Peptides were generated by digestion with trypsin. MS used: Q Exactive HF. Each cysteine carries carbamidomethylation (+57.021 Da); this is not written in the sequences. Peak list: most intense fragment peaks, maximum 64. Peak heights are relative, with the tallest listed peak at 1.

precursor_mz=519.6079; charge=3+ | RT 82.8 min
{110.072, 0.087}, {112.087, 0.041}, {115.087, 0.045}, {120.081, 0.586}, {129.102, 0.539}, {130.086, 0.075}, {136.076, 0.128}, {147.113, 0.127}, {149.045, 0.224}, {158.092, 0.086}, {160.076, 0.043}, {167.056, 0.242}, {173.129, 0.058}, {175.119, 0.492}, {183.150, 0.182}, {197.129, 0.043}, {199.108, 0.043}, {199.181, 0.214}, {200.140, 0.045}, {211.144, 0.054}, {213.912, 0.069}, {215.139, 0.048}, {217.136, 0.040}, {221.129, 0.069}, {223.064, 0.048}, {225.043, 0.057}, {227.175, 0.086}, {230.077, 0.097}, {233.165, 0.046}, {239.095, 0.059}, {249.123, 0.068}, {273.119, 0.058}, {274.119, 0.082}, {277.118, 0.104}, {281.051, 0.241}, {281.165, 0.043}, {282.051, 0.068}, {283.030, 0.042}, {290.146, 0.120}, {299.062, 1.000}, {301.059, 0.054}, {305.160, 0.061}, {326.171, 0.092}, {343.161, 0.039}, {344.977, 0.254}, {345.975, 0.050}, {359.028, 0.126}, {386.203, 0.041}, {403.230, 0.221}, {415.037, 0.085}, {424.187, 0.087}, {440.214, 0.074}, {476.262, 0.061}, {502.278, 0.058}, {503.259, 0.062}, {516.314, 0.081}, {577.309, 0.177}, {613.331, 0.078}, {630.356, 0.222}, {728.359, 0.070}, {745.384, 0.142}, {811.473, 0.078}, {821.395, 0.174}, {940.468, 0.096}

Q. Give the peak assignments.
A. 175.119: y1, 290.146: y2, 403.230: y3, 516.314: y4, 630.356: y5, 745.384: y6, 158.092: y1-NH3, 273.119: y2-NH3, 386.203: y3-NH3, 613.331: y5-NH3, 728.359: y6-NH3, 112.087: Imm-R-NH3

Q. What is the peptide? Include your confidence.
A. MKPIDNLDNLLDR
Assignment confidence: firm, 98%

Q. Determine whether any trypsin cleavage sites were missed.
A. Zero missed sites.

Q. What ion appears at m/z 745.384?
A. That's y6 at m/z 745.384, in other words the last 6 residues (DNLLDR), charge 1+.

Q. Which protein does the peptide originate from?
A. Fructose-bisphosphate aldolase class 1 (fda, A0A0D3QAU1), residues 116 to 128.

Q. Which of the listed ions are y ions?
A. y1, y2, y3, y4, y5 and y6.